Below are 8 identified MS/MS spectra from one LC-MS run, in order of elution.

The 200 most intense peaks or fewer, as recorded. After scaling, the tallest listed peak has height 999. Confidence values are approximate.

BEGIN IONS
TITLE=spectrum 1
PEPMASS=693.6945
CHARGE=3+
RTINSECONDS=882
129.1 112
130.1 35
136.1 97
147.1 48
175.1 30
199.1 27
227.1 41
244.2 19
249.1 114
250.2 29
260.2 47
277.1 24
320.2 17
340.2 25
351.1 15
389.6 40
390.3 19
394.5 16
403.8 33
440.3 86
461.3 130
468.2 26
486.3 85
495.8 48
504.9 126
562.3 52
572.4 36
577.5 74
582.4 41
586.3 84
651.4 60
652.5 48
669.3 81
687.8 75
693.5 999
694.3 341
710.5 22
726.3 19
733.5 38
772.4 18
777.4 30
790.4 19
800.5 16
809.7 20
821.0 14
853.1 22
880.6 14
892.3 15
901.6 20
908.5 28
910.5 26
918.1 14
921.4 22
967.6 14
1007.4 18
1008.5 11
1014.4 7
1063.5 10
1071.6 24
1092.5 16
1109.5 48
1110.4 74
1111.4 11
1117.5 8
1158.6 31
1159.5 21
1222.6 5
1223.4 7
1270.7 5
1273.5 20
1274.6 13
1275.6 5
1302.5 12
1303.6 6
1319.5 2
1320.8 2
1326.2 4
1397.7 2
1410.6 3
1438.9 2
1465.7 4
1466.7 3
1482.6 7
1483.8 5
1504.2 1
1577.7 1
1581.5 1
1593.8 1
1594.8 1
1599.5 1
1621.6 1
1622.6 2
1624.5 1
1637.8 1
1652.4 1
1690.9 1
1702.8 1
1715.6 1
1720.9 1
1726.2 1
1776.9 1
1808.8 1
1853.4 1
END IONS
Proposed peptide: GRVVVASHDSYMYKPELK - 99%
Molecular formula: C93H147N25O27S; Mass error: -0.1 ppm
Matched peaks:
129.1  y1-H2O
136.1  Imm-Y
147.1  y1
260.2  y2
403.8  b8 2+
461.3  b9 2+
468.2  y4-H2O
486.3  y4
495.8  b10-H2O 2+
504.9  b10 2+
577.5  b11-H2O 2+
582.4  b6
586.3  b11 2+
651.4  b7-H2O
669.3  b7
687.8  parent-H2O 3+
733.5  b13 2+
777.4  y6
901.6  b16-H2O 2+
908.5  y7
910.5  b16 2+
921.4  b9
1071.6  y8
1158.6  y9
1159.5  y9 isotope
1273.5  y10
1274.6  y10 isotope
1302.5  b12
1303.6  b12 isotope
1410.6  y11
1465.7  b13
1466.7  b13 isotope
1593.8  b14
1594.8  b14 isotope
1690.9  b15

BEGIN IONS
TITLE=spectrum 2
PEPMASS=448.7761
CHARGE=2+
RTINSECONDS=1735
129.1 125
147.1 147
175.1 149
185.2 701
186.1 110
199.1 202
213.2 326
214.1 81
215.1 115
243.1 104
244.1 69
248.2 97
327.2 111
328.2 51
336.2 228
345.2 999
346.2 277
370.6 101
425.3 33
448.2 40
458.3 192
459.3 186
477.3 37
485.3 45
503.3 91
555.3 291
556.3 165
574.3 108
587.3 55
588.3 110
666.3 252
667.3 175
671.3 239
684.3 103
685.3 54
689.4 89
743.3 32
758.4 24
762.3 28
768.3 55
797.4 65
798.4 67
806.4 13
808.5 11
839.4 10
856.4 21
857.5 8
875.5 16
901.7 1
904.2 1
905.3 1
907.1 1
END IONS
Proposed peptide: VLEPLPTK - 99%
Molecular formula: C42H73N9O12; Mass error: -0.2 ppm
Matched peaks:
129.1  y1-H2O
147.1  y1
185.2  a2
213.2  b2
248.2  y2
327.2  y3-H2O
345.2  y3
458.3  y4
555.3  y5
666.3  y6-H2O
684.3  y6
685.3  y6 isotope
797.4  y7

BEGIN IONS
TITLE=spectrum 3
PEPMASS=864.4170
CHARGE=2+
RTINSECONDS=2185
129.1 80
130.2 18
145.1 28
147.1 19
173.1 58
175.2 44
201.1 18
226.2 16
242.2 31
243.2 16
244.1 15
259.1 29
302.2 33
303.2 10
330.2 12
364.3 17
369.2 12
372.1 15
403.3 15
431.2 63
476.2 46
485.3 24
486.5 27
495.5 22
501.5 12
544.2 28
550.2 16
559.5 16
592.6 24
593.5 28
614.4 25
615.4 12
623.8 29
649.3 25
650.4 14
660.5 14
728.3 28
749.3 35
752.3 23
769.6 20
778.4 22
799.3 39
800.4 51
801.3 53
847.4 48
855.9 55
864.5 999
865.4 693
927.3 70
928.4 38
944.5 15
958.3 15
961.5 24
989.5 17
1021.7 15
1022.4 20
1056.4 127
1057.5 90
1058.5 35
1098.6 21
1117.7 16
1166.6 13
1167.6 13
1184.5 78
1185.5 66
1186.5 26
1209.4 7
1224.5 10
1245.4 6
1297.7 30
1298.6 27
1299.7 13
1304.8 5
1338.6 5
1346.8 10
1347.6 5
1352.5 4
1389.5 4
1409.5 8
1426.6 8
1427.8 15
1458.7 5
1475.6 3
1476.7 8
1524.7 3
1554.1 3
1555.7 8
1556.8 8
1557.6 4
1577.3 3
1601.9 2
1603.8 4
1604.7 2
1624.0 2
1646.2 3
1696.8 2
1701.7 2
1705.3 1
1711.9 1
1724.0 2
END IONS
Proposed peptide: TAEELKEQANEYFR - 99%
Molecular formula: C75H114N20O27; Mass error: +1.9 ppm
Matched peaks:
145.1  a2
173.1  b2
175.2  y1
302.2  b3
403.3  a4
431.2  b4
485.3  y3
544.2  b5
614.4  y4
615.4  y4 isotope
649.3  y10 2+
728.3  y5
778.4  y12 2+
799.3  y6
801.3  b7
927.3  y7
928.4  y7 isotope
1056.4  y8
1057.5  y8 isotope
1166.6  y9-H2O
1167.6  y9-NH3
1184.5  y9
1185.5  y9 isotope
1297.7  y10
1298.6  y10 isotope
1389.5  b12-NH3
1409.5  y11-NH3
1426.6  y11
1555.7  y12
1556.8  y12 isotope

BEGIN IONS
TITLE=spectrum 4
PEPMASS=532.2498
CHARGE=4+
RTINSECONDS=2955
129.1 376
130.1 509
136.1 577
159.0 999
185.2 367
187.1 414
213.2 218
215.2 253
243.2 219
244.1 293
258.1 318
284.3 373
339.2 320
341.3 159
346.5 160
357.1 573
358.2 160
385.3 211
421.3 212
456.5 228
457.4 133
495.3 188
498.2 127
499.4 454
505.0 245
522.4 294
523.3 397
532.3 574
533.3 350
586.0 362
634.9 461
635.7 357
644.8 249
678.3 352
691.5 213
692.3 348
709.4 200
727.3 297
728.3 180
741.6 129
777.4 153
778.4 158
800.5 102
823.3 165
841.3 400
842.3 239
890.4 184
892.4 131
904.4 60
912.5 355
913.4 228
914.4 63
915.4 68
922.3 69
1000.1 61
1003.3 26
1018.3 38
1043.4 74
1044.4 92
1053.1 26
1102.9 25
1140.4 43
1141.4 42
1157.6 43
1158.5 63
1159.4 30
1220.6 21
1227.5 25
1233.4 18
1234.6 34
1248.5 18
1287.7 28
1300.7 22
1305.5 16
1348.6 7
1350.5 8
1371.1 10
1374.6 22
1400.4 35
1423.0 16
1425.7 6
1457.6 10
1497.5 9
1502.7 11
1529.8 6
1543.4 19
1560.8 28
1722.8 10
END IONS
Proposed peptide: QEVPSWLENMAYEQHHK - 99%
Molecular formula: C94H136N26O29S; Mass error: +0.6 ppm
Matched peaks:
129.1  y1-H2O
136.1  Imm-Y
159.0  Imm-W
258.1  b2
284.3  y2
357.1  b3
358.2  b3 isotope
421.3  y3 or y6 2+
522.4  y8 2+
523.3  b5-H2O
678.3  y5
691.5  y11-H2O 2+
709.4  b6-H2O
727.3  b6
728.3  b6 isotope
823.3  b7-NH3 or y6-H2O
841.3  y6
842.3  y6 isotope
912.5  y7
913.4  y7 isotope
922.3  b15 2+
1043.4  y8
1140.4  y9-NH3
1157.6  y9

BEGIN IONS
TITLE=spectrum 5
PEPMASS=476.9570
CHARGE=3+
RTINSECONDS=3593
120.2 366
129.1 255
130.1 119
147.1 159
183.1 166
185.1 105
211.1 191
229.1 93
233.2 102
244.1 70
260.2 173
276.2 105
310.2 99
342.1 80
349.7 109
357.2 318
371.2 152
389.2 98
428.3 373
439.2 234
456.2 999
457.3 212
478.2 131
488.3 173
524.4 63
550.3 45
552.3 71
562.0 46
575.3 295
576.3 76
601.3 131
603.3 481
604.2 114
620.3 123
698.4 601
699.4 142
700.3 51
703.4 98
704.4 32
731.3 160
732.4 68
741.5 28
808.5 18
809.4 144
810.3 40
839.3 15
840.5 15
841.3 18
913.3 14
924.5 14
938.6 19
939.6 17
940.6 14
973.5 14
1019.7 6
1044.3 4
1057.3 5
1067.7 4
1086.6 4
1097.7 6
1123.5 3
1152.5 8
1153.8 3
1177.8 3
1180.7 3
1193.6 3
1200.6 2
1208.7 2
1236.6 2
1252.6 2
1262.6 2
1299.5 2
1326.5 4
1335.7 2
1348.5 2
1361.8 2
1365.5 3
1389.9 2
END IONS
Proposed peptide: RSLVFQPLVELK - 99%
Molecular formula: C67H113N17O17; Mass error: -0.6 ppm
Matched peaks:
120.2  Imm-F
129.1  a1 or y1-H2O
147.1  y1
229.1  b4 2+
244.1  b2
260.2  y2
349.7  y6 2+
357.2  b3
371.2  y3-H2O
389.2  y3
428.3  a4
439.2  b4-NH3
456.2  b4
457.3  b4 isotope
488.3  y4
575.3  a5
601.3  y5
603.3  b5
604.2  b5 isotope
698.4  y6
699.4  y6 isotope
703.4  a6
731.3  b6
732.4  b6 isotope
809.4  y7-NH3
810.3  y7-NH3 isotope
973.5  y8

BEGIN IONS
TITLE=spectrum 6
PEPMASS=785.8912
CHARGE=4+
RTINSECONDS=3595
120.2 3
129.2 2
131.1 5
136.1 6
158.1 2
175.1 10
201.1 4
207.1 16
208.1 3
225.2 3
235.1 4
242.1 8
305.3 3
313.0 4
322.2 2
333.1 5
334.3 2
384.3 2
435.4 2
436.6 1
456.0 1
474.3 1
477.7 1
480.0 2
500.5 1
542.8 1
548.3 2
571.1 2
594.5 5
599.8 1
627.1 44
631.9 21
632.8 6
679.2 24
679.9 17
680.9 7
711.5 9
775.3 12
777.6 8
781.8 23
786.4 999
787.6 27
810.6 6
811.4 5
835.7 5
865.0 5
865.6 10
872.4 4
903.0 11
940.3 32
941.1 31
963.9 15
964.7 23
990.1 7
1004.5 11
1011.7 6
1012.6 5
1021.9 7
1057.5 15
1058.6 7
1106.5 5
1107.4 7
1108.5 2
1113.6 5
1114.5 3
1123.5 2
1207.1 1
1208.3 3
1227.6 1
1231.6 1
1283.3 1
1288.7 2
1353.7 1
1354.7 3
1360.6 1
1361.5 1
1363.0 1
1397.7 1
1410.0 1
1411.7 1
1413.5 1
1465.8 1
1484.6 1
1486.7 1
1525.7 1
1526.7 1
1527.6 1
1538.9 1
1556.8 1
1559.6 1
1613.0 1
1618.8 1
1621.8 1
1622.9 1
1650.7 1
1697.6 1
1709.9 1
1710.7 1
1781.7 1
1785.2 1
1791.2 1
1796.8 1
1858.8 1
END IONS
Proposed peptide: SFGTEDRPTDRPAPPREEVYEYIIFR - 99%
Molecular formula: C141H210N38O44; Mass error: -0.2 ppm
Matched peaks:
120.2  Imm-F
136.1  Imm-Y
158.1  y1-NH3
175.1  y1
207.1  a2
235.1  b2
305.3  y2-NH3
322.2  y2
435.4  y3
477.7  b13 3+
548.3  y4
571.1  y13 3+
594.5  b16 3+
627.1  y15 3+
631.9  b11 2+
679.2  y16 3+
711.5  y5
775.3  b7-H2O
777.6  y19-H2O 3+
781.8  parent-H2O 4+
835.7  y20 3+
872.4  b8-H2O
903.0  b23 3+
940.3  y15 2+
1106.5  b10
1231.6  y9
1353.7  b23 2+
1360.6  y10
1361.5  y10 isotope

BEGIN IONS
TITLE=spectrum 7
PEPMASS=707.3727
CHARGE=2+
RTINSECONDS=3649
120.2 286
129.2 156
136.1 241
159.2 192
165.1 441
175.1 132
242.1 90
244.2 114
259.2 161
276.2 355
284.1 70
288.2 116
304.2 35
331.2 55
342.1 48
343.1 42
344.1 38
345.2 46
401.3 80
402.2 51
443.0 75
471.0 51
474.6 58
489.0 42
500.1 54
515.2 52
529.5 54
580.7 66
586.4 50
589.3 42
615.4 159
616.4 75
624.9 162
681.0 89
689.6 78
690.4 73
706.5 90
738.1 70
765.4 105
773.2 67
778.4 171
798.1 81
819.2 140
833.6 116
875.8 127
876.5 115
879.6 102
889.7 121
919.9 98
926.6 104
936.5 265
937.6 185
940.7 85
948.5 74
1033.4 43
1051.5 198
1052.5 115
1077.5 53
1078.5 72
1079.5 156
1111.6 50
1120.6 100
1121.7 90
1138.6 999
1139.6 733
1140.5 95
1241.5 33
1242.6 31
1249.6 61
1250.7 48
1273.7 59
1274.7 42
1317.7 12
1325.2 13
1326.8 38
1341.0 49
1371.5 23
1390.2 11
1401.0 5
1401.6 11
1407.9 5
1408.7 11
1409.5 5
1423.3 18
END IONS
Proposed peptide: FQSDGTYTLIIR - 99%
Molecular formula: C64H100N16O20; Mass error: +0.6 ppm
Matched peaks:
136.1  Imm-Y
175.1  y1
259.2  b2-NH3
276.2  b2
288.2  y2
345.2  b3-H2O
401.3  y3
615.4  y5
616.4  y5 isotope
624.9  y11-H2O 2+
778.4  y6
879.6  y7
936.5  y8
937.6  y8 isotope
1051.5  y9
1052.5  y9 isotope
1120.6  y10-H2O
1121.7  y10-H2O isotope
1138.6  y10
1139.6  y10 isotope
1249.6  y11-NH3
1250.7  y11-NH3 isotope

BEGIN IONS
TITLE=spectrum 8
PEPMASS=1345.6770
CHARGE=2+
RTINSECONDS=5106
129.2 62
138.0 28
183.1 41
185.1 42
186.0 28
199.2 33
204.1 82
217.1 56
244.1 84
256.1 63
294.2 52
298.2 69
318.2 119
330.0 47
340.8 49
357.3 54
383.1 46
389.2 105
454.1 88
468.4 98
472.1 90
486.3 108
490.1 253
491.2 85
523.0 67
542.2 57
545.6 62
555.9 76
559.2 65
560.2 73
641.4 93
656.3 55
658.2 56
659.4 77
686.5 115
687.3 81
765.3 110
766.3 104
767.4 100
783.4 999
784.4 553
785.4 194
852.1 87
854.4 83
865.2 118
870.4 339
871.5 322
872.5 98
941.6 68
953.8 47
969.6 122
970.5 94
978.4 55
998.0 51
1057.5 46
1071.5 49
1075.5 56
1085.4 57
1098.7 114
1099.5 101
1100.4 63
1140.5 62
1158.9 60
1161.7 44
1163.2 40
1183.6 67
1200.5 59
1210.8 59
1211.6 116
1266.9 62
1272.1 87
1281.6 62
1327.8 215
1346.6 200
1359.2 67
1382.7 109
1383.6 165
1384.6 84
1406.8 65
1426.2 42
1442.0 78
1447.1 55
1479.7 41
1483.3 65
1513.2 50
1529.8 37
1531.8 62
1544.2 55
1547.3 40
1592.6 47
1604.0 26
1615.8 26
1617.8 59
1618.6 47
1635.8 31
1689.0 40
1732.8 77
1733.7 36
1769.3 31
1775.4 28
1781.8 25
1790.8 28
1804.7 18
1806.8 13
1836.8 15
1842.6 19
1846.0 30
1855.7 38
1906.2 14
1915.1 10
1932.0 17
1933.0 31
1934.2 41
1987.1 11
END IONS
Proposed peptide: LAASSEVTSLDSFGNLEVSPPVTANGK - 98%
Molecular formula: C116H188N30O43; Mass error: -1.9 ppm
Matched peaks:
129.2  y1-H2O
185.1  b2
204.1  y2
256.1  b3
318.2  y3
389.2  y4
490.1  y5
491.2  y5 isotope
542.2  b6-NH3
559.2  b6
658.2  b7
686.5  y7
765.3  y15 2+ or y8-H2O
783.4  y8
784.4  y8 isotope
870.4  y9
941.6  b10-H2O
969.6  y10
970.5  y10 isotope
1098.7  y11
1211.6  y12
1382.7  y14
1479.7  b15
1529.8  y15
1592.6  b16
1932.0  y19
1987.1  b20-H2O

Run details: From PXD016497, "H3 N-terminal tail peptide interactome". Sample: Xenopus laevis. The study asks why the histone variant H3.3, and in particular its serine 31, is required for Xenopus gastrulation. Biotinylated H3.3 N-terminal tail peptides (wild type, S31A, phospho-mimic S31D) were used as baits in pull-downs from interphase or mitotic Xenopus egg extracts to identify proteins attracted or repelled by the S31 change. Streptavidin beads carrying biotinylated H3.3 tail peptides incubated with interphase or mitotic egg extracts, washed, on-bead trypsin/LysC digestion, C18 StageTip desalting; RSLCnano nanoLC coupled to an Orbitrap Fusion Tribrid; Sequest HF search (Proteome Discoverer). Recorded for this sample: material: egg extract; extract: biotinylated H3.3 N-terminal tail peptide pull-down, streptavidin beads. Cleaved with trypsin. The data were collected using HCD fragmentation. Low-resolution MS/MS; allow 0.5 m/z on fragment masses.